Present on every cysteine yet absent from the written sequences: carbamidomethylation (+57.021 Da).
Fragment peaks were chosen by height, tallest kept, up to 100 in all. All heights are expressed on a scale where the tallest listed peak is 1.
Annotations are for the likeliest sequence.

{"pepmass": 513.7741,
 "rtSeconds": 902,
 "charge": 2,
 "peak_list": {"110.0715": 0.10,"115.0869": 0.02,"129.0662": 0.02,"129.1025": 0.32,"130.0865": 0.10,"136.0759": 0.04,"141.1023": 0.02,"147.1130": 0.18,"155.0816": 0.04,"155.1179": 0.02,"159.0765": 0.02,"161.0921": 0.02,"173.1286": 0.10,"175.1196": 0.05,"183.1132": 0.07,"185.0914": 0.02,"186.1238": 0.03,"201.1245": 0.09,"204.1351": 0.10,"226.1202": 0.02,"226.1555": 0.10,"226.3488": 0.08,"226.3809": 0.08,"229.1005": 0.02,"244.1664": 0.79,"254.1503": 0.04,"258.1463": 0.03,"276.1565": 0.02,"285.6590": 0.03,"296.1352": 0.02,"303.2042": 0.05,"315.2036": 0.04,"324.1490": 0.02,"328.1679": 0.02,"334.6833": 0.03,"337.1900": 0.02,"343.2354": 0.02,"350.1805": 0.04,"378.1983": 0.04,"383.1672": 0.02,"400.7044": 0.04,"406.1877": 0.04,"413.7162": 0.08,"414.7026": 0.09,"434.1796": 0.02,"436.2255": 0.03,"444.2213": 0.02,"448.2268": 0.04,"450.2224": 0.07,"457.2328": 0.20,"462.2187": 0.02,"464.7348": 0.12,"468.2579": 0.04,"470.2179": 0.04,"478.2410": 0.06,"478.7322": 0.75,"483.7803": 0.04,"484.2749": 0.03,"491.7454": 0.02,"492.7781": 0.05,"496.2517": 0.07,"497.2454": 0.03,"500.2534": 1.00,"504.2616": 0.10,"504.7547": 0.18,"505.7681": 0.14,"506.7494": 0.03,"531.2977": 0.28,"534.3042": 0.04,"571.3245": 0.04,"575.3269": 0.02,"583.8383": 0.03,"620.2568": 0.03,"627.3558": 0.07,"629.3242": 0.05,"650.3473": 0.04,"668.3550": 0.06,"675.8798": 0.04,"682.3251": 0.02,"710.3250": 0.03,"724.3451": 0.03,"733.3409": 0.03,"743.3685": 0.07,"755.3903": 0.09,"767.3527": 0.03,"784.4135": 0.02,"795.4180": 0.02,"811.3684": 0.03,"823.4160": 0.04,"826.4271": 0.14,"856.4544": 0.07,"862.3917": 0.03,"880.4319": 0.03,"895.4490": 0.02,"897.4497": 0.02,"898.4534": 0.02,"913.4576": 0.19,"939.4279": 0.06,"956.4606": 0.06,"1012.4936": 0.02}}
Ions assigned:
147.11	y1+
204.14	y2+
303.20	y3+
531.30	y5+
668.36	y6+
334.68	y6++
755.39	y7+
378.20	y7++
826.43	y8+
413.72	y8++
913.46	y9+
457.23	y9++
201.12	b2+
496.25	b5+
724.35	b7+
823.42	b8+
880.43	b9+
129.10	y1-H2O+
130.09	y1-NH3+
186.12	y2-H2O+
895.45	y9-H2O+
448.23	y9-H2O++
183.11	b2-H2O+
254.15	b3-H2O+
478.24	b5-H2O+
173.13	a2+
244.17	a3+
468.26	a5+
795.42	a8+
296.14	int(ASH)
328.17	int(PMV)
383.17	int(SASH)
110.07	imm H
Assignment: LSASHPMVGK
Conf.: confident, 99%
Modifications: none | Error: +0.8 ppm | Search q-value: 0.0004 | From protein: Partitioning defective 3 homolog (PARD3, Q8TEW0) | Organism: Homo sapiens | Neutral mass: 1025.534 Da | Termini: one end was not made by the enzyme

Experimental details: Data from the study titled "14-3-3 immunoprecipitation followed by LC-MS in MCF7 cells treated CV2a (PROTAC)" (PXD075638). Species sampled: Homo sapiens. Sample conditions: strain: MCF7; material: cells; extract: pan-14-3-3 immunoprecipitation. The peptides result from digestion with trypsin. Note that the data were acquired on Orbitrap Exploris 480 with HCD fragmentation.